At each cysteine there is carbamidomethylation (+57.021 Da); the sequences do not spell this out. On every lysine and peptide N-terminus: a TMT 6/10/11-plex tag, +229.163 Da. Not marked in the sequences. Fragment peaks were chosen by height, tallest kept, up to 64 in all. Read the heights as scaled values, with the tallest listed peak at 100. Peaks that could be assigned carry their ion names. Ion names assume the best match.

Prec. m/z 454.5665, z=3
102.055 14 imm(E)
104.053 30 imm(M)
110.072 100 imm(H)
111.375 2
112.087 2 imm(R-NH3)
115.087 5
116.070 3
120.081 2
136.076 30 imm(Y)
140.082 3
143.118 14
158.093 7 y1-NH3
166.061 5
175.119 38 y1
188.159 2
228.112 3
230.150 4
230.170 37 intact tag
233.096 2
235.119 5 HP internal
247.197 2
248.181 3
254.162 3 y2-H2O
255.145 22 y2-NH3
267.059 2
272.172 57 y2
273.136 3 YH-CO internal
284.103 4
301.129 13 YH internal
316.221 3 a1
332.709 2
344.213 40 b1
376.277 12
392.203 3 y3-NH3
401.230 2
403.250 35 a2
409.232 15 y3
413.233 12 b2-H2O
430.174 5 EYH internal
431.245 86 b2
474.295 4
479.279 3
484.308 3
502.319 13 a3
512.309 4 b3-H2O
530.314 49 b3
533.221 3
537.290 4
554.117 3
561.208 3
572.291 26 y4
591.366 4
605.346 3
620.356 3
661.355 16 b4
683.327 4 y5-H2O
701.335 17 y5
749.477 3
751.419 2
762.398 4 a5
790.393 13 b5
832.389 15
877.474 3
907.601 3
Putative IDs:
* NSVMEYHPR, probability 99%
Chemical formula: C56[13C]4H93N16[15N]O17S
Calculated monoisotopic mass: 1360.6761 Da
Mass error: +1.2 ppm
Bond coverage: 8 of 8
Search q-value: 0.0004
From protein: Cyclin-H (CCNH, P51946)
Position in protein: 94-102
Precursor neutral mass: 1360.678 Da
Order not shown by the fragments: none

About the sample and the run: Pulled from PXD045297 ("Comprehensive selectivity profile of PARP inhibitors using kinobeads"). The sample material stems from Homo sapiens. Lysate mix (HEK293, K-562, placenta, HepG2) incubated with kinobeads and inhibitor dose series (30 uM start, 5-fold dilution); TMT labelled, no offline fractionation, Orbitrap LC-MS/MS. Sample conditions: material: lysate mix of HEK293, K-562, HepG2 cells and placenta; method: kinobeads pull-down, TMT labelled. Digested with trypsin.